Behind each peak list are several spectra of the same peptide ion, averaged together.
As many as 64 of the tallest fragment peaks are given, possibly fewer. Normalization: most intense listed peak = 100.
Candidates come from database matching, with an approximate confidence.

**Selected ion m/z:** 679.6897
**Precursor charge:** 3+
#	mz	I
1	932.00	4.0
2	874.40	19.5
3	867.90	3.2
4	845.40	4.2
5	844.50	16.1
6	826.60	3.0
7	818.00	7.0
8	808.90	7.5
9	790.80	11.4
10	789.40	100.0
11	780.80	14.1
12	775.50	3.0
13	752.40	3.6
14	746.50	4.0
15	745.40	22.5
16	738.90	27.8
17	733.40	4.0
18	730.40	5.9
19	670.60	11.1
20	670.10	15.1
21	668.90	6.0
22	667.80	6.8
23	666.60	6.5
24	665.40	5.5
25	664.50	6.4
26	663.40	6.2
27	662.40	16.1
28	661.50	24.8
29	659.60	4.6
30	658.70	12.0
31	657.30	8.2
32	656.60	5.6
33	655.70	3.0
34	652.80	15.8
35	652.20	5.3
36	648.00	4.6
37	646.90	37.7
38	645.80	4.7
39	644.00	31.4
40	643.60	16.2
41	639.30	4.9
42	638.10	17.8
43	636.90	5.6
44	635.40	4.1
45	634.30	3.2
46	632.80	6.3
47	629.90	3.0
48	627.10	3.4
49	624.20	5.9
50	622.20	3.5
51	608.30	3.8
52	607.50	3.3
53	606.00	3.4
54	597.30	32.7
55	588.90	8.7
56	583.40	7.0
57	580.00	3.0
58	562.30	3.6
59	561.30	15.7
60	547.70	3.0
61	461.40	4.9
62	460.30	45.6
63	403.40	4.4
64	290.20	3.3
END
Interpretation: GAPSSIHC[+57.0215]LGNVVAITGLDR
Assignment confidence: 0.90
Modified residues: carbamidomethylation on C8 | Calculated monoisotopic mass: 2036.0473 Da | Explained intensity: 52% | Backbone bonds with an ion: 7 of 19 | Protein match: Ribosome biogenesis protein nsa1 (nsa1, O94698) | Taxon: Schizosaccharomyces pombe | Residues whose order the peaks leave open: G1-V12, A14-I15
Fragment matches:
  789.40 b16++
  460.30 y4
  646.90 b13++
  597.30 b12++
  738.90 b15++
  745.40 y7
  874.40 b18++
  638.10 b13-H2O++
  844.50 y8
  561.30 y5
  657.30 y6-NH3
  818.00 b17++
  461.40 y4 isotope
  845.40 y8 isotope
  932.00 b19++
  746.50 y7 isotope
  562.30 y5 isotope
  290.20 y2

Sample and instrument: Origin (species): Schizosaccharomyces pombe. The spectra were recorded with CID fragmentation. Low-resolution MS/MS; allow 0.5 m/z on fragment masses.